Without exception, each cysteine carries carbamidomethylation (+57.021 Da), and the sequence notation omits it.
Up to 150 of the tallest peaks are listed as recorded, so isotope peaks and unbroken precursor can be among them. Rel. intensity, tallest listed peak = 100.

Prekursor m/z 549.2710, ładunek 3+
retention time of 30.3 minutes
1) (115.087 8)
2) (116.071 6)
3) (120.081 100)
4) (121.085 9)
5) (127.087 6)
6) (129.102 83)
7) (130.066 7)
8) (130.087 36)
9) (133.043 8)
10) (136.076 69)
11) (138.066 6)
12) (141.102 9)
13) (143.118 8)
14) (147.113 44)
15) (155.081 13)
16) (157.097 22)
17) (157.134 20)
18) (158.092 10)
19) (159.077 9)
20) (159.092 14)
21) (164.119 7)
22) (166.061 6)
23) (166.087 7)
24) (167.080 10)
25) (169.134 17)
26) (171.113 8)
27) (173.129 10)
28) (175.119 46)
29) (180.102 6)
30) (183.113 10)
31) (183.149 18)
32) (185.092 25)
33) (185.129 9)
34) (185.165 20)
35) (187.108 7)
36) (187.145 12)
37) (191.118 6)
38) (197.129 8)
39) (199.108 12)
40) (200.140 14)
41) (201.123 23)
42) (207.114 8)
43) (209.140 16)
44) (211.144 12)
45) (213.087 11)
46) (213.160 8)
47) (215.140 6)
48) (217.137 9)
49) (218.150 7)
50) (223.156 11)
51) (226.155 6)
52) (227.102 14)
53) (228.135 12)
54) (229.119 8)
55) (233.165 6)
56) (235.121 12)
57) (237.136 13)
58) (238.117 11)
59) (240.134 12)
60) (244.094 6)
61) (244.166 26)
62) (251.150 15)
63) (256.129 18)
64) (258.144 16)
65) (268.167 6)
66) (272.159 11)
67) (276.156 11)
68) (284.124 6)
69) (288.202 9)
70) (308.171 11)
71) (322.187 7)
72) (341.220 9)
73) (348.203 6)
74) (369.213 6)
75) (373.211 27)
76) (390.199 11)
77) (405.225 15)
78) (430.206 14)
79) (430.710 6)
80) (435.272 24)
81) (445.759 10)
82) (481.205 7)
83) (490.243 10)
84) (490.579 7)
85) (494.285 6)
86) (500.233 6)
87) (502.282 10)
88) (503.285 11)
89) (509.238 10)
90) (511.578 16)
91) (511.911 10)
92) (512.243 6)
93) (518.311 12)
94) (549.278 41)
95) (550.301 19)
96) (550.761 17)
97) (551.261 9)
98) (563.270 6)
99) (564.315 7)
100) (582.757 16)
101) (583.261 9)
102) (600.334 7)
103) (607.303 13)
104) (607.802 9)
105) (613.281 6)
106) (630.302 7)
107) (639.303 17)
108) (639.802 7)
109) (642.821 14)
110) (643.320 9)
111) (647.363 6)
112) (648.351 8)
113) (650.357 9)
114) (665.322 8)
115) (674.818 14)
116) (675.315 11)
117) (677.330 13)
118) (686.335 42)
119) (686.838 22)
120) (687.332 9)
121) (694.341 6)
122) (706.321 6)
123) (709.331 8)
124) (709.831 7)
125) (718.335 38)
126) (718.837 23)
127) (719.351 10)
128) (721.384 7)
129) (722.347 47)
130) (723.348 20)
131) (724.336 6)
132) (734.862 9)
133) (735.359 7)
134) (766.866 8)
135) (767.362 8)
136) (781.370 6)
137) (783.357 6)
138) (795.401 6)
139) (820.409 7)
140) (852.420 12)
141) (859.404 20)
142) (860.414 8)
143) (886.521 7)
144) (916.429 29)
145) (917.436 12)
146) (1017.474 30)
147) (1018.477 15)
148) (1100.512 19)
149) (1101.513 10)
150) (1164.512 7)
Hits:
1) IPSALM[Oxidation]TGHGDDLFR (confidence 0.99)
Error: -1.1 ppm
Source protein: Phosphotransferase (M513_04903, A0A085MA80)
Order not fixed by the main ion series: none
Interpreted peaks:
mz,ion
175.119,y1 +R
322.187,y2 +F
435.272,y3 +L
665.322,y5 +DD
722.347,y6 +G
859.404,y7 +H
430.206,y7++
916.429,y8 +G
1017.474,y9 +T
509.238,y9++
1164.512,y10 +M[Oxidation]
582.757,y10++
639.303,y11++ +L
674.818,y12++ +A
718.335,y13++ +S
766.866,y14++ +P
511.578,y14+++
211.144,b2 +IP
369.213,b4 +SA
158.092,y1-NH3
500.233,y9-H2O++
1100.512,y10-CH4SO
550.761,y10-CH4SO++
607.303,y11-CH4SO++
630.302,y11-H2O++
642.821,y12-CH4SO++
686.335,y13-CH4SO++
709.331,y13-H2O++
734.862,y14-CH4SO++
183.149,a2
341.220,a4
238.117,int(PSA-H2O)
256.129,int(PSA)
272.159,int(SAL)
120.081,immonium F
121.085,immonium F 13C
430.710,y7++ 13C
511.911,y14+++ 13C
512.243,y14+++ 13C2
551.261,y10-CH4SO++ 13C
583.261,y10++ 13C
607.802,y11-CH4SO++ 13C
639.802,y11++ 13C
643.320,y12-CH4SO++ 13C
675.315,y12++ 13C
686.838,y13-CH4SO++ 13C
709.831,y13-H2O++ 13C
718.837,y13++ 13C
723.348,y6 13C
735.359,y14-CH4SO++ 13C
767.362,y14++ 13C
860.414,y7 13C
917.436,y8 13C
1018.477,y9 13C
1101.513,y10-CH4SO 13C

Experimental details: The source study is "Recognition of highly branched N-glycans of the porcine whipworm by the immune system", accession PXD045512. The origin of the sample is Trichuris suis. enzyme=trypsin. These spectra were measured on Q Exactive.